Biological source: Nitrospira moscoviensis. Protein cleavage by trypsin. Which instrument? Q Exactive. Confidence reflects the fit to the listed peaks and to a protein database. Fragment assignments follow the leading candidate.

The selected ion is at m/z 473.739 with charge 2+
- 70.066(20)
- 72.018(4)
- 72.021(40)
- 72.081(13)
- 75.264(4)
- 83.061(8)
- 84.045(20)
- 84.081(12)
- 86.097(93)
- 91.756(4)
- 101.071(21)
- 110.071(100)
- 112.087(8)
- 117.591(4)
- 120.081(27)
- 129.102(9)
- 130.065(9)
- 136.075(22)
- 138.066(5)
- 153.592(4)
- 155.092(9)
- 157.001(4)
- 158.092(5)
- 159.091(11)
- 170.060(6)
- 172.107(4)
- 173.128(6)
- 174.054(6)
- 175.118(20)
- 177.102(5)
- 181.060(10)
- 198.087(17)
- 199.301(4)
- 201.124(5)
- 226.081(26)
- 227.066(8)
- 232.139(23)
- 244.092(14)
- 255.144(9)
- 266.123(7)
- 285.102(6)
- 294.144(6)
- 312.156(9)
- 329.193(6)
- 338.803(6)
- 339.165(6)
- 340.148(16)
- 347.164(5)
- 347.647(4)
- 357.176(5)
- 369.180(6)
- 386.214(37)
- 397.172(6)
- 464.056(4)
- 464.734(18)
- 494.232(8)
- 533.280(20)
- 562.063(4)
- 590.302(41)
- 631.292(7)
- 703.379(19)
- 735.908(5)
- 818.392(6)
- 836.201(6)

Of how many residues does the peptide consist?
It has 9 residues.

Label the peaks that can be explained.
175.118 is y1, 329.193 is y3, 386.214 is y4, 533.280 is y5, 590.302 is y6, 703.379 is y7, 244.092 is b2, 357.176 is b3, 158.092 is y1-17, 255.144 is y2-17, 226.081 is b2-18, 227.066 is b2-17, 339.165 is b3-18, 340.148 is b3-17, 397.172 is b4-17, 101.071 is a1, 464.734 is p-18^2, 70.066 is immonium P, 84.045 is immonium Q-17, 86.097 is immonium L/I, 112.087 is immonium R-17, 120.081 is immonium F

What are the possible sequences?
QDLGFGGPR
Confidence in the match: 99%

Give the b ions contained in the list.
b2 and b3.

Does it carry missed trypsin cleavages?
Missed cleavages: none.

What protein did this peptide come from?
Outer membrane protein (NITMOv2_2533, A0A0K2GDC3), residues 289 to 297.